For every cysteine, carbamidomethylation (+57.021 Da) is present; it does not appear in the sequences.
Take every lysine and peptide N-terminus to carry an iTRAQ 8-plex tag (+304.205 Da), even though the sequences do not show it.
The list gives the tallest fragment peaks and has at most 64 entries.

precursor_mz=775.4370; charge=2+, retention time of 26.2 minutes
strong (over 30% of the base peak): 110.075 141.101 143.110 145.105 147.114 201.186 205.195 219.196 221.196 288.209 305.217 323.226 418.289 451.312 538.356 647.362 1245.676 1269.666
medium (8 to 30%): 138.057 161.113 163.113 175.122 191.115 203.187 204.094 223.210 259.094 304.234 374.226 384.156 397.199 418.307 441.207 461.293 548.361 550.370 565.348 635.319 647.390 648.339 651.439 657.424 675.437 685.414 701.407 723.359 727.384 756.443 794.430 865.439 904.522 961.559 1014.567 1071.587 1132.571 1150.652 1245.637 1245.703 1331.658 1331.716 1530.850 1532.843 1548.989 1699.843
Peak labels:
| m/z | ion |
|---|---|
| 418.289 | b1 |
| 451.312 | y1 |
| 538.356 | y2 |
| 647.362 | b3 |
| 685.414 | y3 |
| 756.443 | y4 |
| 794.430 | b4 |
| 1132.571 | y7 |
Assignment: LNDFAFSK (firm, 98%)
PTMs: only the fixed ones | Elemental formula: C58[13C]14H112N16[15N]2O19 | Calculated monoisotopic mass: 1548.8762 Da | Mass error: -10.8 ppm | Bond coverage: 6 of 7 | From protein: Glycine cleavage system P protein (Ahy_B06g085827, A0A444YVR3) | Organism: Arachis hypogaea | Precursor neutral mass: 1548.859 Da | Residues whose order the peaks leave open: N2-D3

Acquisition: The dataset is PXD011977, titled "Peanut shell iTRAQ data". Origin (species): Arachis hypogaea. Sample conditions: run type: fraction series; material: shell; extract: high-pH reversed-phase peptide fraction; itraq channels: mixed treatment conditions. The proteins had been digested by trypsin. Acquisition instrument: TripleTOF 5600.